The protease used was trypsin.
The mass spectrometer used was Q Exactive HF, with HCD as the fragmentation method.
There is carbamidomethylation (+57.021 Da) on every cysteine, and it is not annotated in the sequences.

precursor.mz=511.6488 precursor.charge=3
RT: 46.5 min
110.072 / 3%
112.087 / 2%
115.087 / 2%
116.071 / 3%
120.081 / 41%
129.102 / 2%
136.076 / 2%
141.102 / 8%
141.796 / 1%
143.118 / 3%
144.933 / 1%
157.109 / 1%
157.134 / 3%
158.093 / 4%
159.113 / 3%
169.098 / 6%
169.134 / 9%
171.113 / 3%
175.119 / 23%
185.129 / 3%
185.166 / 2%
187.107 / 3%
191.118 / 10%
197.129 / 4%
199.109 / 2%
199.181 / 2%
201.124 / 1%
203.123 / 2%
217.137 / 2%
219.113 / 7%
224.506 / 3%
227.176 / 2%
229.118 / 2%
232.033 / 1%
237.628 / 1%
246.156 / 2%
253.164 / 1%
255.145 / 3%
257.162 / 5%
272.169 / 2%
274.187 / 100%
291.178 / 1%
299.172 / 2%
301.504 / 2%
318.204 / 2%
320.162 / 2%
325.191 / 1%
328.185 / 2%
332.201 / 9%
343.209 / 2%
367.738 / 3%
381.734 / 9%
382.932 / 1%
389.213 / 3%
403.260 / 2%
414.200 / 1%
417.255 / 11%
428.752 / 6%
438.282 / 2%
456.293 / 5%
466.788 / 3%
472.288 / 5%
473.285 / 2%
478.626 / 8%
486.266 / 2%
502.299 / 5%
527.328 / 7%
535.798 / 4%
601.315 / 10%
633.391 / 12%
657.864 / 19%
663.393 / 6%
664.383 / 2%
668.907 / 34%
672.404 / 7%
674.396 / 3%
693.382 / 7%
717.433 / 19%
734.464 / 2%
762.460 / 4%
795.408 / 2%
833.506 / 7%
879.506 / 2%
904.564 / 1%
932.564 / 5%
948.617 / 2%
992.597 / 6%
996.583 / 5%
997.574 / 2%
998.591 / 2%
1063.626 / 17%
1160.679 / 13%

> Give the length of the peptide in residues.
14 residues in total.

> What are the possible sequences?
VPALRPQVAVLDVR (confidence 99%)

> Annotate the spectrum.
mz,ion
175.119,y1
274.187,y2
389.213,y3
502.299,y4
672.404,y6
996.583,y9
633.391,y11++
668.907,y12++
717.433,y13++
478.626,y13+++
197.129,b2
762.460,b7
381.734,b7++
932.564,b9
466.788,b9++
157.109,y1-H2O
158.093,y1-NH3
257.162,y2-NH3
169.134,a2
734.464,a7
141.102,internal PA-CO
143.118,internal VA-CO
157.134,internal AL-CO
169.098,internal PA
171.113,internal VA
185.129,internal AL
201.124,internal LD-CO
229.118,internal LD
299.172,internal QVA
328.185,internal VLD
438.282,internal PALR
663.393,internal PALRPQ
112.087,imm. R-NH3